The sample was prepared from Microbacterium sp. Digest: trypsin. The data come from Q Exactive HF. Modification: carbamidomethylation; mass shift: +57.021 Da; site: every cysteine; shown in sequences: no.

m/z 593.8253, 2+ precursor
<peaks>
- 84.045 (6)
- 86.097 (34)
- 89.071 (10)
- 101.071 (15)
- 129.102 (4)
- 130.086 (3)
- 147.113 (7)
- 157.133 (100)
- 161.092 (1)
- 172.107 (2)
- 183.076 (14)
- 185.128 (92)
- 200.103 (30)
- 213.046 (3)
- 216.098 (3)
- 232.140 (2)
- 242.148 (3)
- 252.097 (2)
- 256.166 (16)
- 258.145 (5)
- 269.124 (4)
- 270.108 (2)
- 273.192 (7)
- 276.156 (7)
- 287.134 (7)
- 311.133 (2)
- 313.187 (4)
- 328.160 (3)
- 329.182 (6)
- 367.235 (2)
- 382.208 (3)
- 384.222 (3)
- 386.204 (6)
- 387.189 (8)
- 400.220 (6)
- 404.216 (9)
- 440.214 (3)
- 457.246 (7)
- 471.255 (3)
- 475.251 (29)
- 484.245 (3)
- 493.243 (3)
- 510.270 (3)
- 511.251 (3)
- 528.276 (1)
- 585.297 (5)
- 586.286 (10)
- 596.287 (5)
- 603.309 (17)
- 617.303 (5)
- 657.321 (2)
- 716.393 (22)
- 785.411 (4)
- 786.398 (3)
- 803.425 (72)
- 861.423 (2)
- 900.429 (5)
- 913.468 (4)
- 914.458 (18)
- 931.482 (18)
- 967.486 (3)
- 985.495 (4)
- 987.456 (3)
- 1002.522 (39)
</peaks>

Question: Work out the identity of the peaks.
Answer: y1 +K (147.113) | y2 +E (276.156) | y3 +Q (404.216) | y4 +A (475.251) | y5 +Q (603.309) | y6 +L (716.393) | y7 +S (803.425) | y8 +Q (931.482) | y9 +A (1002.522) | b2 +AL (185.128) | b3 +A (256.166) | b4 +Q (384.222) | b5 +S (471.255) | y1-H2O (129.102) | y1-NH3 (130.086) | y2-H2O (258.145) | y3-H2O (386.204) | y3-NH3 (387.189) | y5-H2O (585.297) | y5-NH3 (586.286) | y7-H2O (785.411) | y7-NH3 (786.398) | y8-H2O (913.468) | y8-NH3 (914.458) | y9-NH3 (985.495) | a2 (157.133) | internal-AQ-CO (172.107) | internal-AQ (200.103) | internal-QS (216.098) | internal-LQ (242.148) | internal-AQS-H2O (269.124) | internal-AQS (287.134) | internal-LAQ (313.187) | internal-QAQ (328.160) | internal-QSL (329.182) | internal-LAQS (400.220) | imm E-H2O (84.045) | imm L/I (86.097) | imm Q (101.071)

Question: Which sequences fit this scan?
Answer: ALAQSLQAQEK
Certainty: 99%

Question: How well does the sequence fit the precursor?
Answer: The computed m/z is 593.8250; the error is therefore +0.6 ppm.

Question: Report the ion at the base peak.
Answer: The ion observed at m/z 157.133 is a2. It represents the first 2 residues (AL), charge 1+, minus CO.

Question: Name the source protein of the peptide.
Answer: ABC transporter family substrate-binding protein (F6W70_09620, A0AAD4A024, Microbacterium maritypicum), residues 420 to 430.

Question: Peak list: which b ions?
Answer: b2, b3, b4 and b5.